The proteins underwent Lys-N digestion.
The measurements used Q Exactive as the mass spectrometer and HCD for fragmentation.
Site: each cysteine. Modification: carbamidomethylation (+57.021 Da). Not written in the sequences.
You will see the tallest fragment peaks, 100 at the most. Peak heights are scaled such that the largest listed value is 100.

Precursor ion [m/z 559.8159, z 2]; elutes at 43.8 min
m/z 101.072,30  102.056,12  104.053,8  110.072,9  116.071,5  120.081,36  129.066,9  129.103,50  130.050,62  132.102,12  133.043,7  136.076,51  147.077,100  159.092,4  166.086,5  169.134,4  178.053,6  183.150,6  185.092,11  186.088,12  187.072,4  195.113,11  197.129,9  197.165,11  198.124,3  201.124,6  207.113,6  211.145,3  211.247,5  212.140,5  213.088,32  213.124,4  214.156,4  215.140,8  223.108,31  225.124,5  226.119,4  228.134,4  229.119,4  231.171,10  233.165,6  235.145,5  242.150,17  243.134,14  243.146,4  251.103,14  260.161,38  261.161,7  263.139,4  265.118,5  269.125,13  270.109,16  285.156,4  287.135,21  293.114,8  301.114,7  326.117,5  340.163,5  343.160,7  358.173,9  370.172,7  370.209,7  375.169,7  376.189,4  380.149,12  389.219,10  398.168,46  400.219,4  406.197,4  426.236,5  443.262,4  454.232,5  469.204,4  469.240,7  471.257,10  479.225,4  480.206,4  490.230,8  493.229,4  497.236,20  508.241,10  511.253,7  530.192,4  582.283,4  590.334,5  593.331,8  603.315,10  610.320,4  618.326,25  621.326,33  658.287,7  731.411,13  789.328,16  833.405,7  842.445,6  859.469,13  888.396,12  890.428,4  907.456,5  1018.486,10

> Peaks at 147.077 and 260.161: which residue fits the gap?
Subtraction gives 113.084, which matches the residue mass of leucine or isoleucine (L/I) (113.084).

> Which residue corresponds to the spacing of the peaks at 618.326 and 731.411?
The separation is 113.085, consistent with leucine or isoleucine (L/I) at residue mass 113.084.

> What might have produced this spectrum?
KNDIFLQLQ (99%)

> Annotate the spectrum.
y1 147.077, y2 260.161, b2 243.146, b3 358.173, b4 471.257, b5 618.326, b6 731.411, b7 859.469, y1-H2O 129.066, y1-NH3 130.050, y2-H2O 242.150, y2-NH3 243.134, y3-H2O 370.209, b2-NH3 226.119, b3-H2O 340.163, b4-NH3 454.232, b7-NH3 842.445, a4 443.262, a5 590.334, int(NDI) 343.160, int(DIF) 376.189, int(FLQ) 389.219, int(NDIF) 490.230, imm Q 101.072, imm F 120.081

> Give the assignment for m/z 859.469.
mz=859.469; ion=b7; description=the first 7 residues (KNDIFLQ), charge 1+

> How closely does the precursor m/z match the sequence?
m/z calculated: 559.8139. Resulting error: +3.7 ppm.

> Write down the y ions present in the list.
y1 and y2.